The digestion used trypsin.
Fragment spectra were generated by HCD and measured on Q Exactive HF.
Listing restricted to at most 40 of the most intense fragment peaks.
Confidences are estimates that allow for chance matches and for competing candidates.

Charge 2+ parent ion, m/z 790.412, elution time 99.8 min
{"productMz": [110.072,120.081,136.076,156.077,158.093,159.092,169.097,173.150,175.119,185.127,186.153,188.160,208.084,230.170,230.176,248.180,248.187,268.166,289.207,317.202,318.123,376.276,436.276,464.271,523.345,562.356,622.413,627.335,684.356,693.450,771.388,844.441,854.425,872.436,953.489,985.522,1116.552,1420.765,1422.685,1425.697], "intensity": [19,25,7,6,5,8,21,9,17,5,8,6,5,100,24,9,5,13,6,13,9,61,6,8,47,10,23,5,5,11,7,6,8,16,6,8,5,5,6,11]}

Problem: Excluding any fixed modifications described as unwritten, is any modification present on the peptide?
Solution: Yes, the peptide is modified: a TMT 6/10/11-plex tag on the N-terminus and carbamidomethylation on C10.

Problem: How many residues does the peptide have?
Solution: The peptide has 11 residues.

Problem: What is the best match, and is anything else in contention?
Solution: [TMT6plex]-SFYGSTLFLC[Carbamidomethyl]R - 99%

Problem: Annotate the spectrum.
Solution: intact tag at 230.17, Imm-F at 120.08, y1+ at 175.12, b6+ at 872.44, b1+ at 317.20, y2-NH3+ at 318.12, b2+ at 464.27, b6-H2O+ at 854.43, b7+ at 985.52, b5+ at 771.39, Imm-Y at 136.08, a1+ at 289.21, a2+ at 436.28, a6+ at 844.44, y8+ at 953.49, b4+ at 684.36, b3+ at 627.34, y9+ at 1116.55, y1-NH3+ at 158.09

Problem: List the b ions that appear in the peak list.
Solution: b1, b2, b3, b4, b5, b6 and b7.

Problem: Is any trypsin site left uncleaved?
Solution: No missed sites.